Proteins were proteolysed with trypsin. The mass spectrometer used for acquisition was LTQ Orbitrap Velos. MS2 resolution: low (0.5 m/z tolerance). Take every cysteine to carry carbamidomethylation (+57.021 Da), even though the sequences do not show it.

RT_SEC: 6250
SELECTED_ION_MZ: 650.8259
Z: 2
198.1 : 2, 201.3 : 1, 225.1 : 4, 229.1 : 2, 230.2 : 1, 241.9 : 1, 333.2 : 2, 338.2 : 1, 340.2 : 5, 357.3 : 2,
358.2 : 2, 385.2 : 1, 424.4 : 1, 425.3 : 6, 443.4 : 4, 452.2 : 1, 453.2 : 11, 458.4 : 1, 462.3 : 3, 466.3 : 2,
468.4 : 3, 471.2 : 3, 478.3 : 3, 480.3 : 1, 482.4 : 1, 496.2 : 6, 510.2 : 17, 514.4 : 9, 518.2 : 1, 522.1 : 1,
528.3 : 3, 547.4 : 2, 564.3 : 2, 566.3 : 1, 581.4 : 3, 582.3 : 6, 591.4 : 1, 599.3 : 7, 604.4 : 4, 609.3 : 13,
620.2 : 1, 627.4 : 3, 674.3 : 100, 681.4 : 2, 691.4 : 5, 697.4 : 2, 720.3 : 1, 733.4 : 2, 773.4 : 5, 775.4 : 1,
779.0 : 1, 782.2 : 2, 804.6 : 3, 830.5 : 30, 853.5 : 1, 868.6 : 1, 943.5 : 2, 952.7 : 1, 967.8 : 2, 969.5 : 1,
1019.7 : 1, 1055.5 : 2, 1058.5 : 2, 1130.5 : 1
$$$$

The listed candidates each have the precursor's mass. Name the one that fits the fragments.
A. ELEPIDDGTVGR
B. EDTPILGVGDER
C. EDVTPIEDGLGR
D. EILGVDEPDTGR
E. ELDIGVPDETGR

E
b and y ions matched in the spectrum: 4 for A, 2 for B, 0 for C, 5 for D and 11 for E.

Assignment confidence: almost certain, 99%
Ion assignments: 225.1 (b2-H2O), 340.2 (b3-H2O), 358.2 (b3), 443.4 (a4), 453.2 (b4-H2O), 462.3 (y4), 471.2 (b4), 510.2 (b5-H2O), 528.3 (b5), 599.3 (a6), 609.3 (b6-H2O), 627.4 (b6), 674.3 (y6), 773.4 (y7), 830.5 (y8), 943.5 (y9), 1058.5 (y10)